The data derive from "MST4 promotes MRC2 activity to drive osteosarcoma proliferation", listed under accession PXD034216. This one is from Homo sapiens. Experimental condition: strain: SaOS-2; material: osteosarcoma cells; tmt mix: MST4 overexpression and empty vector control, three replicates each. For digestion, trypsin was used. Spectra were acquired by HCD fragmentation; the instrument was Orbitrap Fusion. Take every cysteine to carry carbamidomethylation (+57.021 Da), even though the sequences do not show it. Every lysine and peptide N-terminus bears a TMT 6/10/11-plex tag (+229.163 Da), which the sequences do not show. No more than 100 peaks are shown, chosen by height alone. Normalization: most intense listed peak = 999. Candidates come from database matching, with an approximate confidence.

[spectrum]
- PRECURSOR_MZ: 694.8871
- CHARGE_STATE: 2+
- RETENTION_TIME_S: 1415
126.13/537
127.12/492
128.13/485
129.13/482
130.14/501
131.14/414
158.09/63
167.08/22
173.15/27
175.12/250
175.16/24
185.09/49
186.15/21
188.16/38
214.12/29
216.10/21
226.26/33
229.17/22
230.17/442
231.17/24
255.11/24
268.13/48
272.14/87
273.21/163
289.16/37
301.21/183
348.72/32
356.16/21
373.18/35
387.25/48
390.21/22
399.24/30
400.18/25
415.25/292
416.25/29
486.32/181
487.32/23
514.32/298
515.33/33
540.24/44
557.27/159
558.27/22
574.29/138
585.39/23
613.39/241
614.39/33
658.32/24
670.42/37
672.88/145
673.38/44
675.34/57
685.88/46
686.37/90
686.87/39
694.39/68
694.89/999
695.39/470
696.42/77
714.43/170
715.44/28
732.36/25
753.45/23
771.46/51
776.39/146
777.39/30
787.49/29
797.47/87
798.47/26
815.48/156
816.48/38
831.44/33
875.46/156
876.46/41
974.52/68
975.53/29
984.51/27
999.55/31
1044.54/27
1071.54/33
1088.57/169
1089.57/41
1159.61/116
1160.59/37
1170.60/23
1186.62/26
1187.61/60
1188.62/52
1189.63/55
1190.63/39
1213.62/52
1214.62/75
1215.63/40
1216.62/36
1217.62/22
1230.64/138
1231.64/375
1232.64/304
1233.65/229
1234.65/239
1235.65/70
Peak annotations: y1 = 175.12; y2 = 289.16; y5 = 574.29; y6 = 675.34; y7 = 776.39; y8 = 875.46; y9 = 974.52; y10 = 1088.57; b1 = 301.21; b2 = 415.25; b3 = 514.32; b4 = 613.39; b5 = 714.43; b6 = 815.48; y1-17 = 158.09; y2-17 = 272.14; y3-17 = 373.18; y5-17 = 557.27; y6-17 = 658.32; y10-17 = 1071.54; b6-18 = 797.47; a1 = 273.21; a2 = 387.25; a3 = 486.32; a4 = 585.39; a6 = 787.49; parent-18^2 = 685.88; parent-17^2 = 686.37; parent^2 = 694.89; int(PS-18) = 167.08; int(PS) = 185.09; int(NV) = 214.12; int(TN) = 216.10; int(PSTN) = 400.18; intact tag = 230.17; reporter = 126.13; reporter = 127.12; reporter = 128.13; reporter = 129.13; reporter = 130.14; reporter = 131.14; intact tag+i = 231.17; a3+i = 487.32; b3+i = 515.33; y5-17+i = 558.27; b4+i = 614.39; parent-17^2+i = 686.87; parent^2+i = 695.39; b5+i = 715.44; y7+i = 777.39; b6-18+i = 798.47; b6+i = 816.48; y8+i = 876.46; y9+i = 975.53; y10+i = 1089.57
Best candidate: ANVVTTPSTNR
Confidence: very strong
Formula: C55[13C]4H102N17[15N]O20 | Precursor mass error: -1.9 ppm | Share of listed intensity explained: 75% | Source protein: Ankyrin repeat and KH domain-containing protein 1 (ANKHD1, Q8IWZ3) | Location: 1533-1543 | Protein's organism: Homo sapiens | Observed mass: 1387.760 Da